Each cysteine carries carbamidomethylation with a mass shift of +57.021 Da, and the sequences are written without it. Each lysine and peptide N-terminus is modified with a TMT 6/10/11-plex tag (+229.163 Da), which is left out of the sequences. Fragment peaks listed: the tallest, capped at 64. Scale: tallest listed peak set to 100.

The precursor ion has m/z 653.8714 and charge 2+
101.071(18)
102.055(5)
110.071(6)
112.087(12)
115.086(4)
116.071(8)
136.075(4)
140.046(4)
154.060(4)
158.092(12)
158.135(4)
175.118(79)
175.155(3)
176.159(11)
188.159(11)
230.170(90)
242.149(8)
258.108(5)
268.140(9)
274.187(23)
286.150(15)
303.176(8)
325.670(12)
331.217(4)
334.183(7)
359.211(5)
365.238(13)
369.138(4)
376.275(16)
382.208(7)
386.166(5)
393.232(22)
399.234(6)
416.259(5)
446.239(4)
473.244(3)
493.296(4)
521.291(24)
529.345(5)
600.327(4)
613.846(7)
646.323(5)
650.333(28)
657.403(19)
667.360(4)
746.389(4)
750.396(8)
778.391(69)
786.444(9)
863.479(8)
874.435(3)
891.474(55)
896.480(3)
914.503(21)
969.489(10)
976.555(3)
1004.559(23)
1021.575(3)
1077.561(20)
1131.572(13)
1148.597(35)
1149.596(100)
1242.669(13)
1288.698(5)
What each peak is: {"y1 +R": 175.118, "y2 +Q": 303.176, "y3 +L": 416.259, "y4 +L": 529.345, "y5 +Q": 657.403, "y6 +E": 786.444, "y7 +Q": 914.503, "b1 +Y": 393.232, "b2 +Q": 521.291, "b3 +E": 650.333, "b4 +Q": 778.391, "b5 +L": 891.474, "b6 +L": 1004.559, "y1-NH3": 158.092, "y2-NH3": 286.150, "y3-NH3": 399.234, "a1": 365.238, "a2": 493.296, "a4": 750.396, "a5": 863.479, "internal-QL": 242.149, "internal-QE": 258.108, "internal-QEQ": 386.166, "imm Q": 101.071, "imm E": 102.055, "imm R-NH3": 112.087, "imm Y": 136.075, "cleaved tag": 230.170}
Suggested sequence: YQEQLLQR
How sure: 99%
Molecular formula: C55[13C]4H96N15[15N]O17
Error: +2.9 ppm
Bonds covered: 7 of 7
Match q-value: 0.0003
From protein: Charged multivesicular body protein 6 (NEMVEDRAFT_v1g179119, A7RKV7)
Residues whose order the peaks leave open: none

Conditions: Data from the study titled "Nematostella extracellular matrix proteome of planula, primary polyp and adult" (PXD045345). The sample derives from Nematostella vectensis. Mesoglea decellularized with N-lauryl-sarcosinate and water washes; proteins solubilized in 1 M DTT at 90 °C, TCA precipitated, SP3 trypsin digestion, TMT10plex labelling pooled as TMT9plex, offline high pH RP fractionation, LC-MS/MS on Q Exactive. Recorded for this sample: material: decellularized mesoglea (extracellular matrix). The digesting enzyme was trypsin. Measurements were performed with Q Exactive as the instrument.